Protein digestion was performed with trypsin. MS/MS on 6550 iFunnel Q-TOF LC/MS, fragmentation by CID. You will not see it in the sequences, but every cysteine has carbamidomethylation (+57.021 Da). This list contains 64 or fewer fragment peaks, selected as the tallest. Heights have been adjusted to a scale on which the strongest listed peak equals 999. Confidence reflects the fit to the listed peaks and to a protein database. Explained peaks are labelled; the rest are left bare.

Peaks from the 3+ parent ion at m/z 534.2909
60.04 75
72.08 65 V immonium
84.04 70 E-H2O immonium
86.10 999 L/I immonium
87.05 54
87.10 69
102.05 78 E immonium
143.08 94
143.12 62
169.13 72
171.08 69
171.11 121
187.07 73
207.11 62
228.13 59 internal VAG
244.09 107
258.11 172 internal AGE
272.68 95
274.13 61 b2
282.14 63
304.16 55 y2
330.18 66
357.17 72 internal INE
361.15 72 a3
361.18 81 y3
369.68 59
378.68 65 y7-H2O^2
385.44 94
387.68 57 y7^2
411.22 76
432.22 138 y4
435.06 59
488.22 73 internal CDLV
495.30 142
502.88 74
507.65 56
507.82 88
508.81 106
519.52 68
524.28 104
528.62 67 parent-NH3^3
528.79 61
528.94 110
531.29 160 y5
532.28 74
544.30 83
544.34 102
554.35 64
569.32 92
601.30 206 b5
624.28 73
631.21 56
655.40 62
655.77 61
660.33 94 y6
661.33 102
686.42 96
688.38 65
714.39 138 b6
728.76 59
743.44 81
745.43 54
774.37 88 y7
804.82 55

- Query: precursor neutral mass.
  In daltons, 1599.851, from (m/z − 1.00728) × 3.

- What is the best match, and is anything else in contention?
  #1 ICDLVLINEVAGER (probable, 90%)

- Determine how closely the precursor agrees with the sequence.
  Theoretical m/z 534.2836; mass error +13.6 ppm.

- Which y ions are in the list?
  y2, y3, y4, y5, y6 and y7.

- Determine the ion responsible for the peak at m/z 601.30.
  The ion b5 accounts for m/z 601.30: the first 5 residues (ICDLV), charge 1+.

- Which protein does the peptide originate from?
  Putative aldo-keto reductase 1 (L484_024588, W9RQW4, Morus notabilis), residues 311 to 324.